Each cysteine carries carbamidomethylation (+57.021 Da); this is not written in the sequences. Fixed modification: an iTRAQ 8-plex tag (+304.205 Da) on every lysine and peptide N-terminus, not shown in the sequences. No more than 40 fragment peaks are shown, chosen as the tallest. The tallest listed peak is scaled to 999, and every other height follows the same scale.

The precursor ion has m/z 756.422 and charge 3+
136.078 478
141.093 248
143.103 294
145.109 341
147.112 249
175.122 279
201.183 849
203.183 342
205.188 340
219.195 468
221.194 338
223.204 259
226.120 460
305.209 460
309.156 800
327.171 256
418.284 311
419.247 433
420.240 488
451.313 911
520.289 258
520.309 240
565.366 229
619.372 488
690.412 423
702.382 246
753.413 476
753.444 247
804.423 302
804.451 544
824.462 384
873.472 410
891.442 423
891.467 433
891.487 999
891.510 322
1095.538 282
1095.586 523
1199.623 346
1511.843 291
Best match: NTVANSPQTLLAGMNK
Conf.: secure, 99%
PTMs: only the fixed ones; Share of listed intensity explained: 36%; Bond coverage: 10 of 15; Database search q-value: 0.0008; Neutral mass: 2266.244 Da; Stretches of unproven order: P7-L11, G13-M14
Matched peaks:
419.247: b1
451.313: y1
520.309: b2
565.366: y2
619.372: b3
690.412: b4
753.413: y4
804.451: b5
824.462: y5
873.472: b6-H2O
891.487: b6
1199.623: b9-H2O

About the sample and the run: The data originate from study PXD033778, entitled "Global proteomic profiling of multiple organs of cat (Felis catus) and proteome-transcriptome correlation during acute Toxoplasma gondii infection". Sample organism: Felis catus. The protease here was trypsin. Analysis was carried out on TripleTOF 5600.